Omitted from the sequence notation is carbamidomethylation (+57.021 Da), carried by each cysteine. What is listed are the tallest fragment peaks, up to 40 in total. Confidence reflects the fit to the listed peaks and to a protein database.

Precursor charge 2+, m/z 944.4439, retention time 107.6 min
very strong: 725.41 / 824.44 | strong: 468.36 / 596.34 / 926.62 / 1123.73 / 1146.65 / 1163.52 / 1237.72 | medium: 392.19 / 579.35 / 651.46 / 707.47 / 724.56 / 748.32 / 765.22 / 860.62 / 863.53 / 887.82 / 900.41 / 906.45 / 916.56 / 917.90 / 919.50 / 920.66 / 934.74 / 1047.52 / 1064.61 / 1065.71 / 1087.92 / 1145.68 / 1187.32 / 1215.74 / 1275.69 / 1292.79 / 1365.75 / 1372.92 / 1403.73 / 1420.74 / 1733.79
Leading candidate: FDEMQNWLVEQGQQK(+8)
Probability correct: 99%
Modifications: a heavy SILAC label on K15 | Calculated mass: 1886.8712 Da | Precursor mass error: +1.1 ppm | Share of listed intensity explained: 77% | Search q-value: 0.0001 | Order not fixed by the main ion series: F1-E3, W7-L8, G12-Q14
Labelled peaks: {"392.19": "b3", "468.36": "y4", "579.35": "y5-NH3", "596.34": "y5", "651.46": "b5", "707.47": "y6-H2O", "725.41": "y6", "748.32": "b6-NH3", "765.22": "b6", "824.44": "y7", "919.50": "y8-H2O", "1047.52": "b8-NH3", "1064.61": "b8", "1065.71": "b8 isotope", "1123.73": "y9", "1145.68": "b9-H2O", "1146.65": "b9-NH3", "1163.52": "b9", "1237.72": "y10", "1275.69": "b10-NH3", "1292.79": "b10", "1365.75": "y11", "1403.73": "b11-NH3", "1420.74": "b11", "1733.79": "b14"}

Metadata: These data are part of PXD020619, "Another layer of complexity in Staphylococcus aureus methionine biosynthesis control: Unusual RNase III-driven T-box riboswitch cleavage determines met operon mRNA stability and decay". Material from Staphylococcus aureus subsp. aureus str. Newman was analysed. Digestion: trypsin. The data were collected using CID fragmentation. MS2 resolution: low (0.5 m/z tolerance).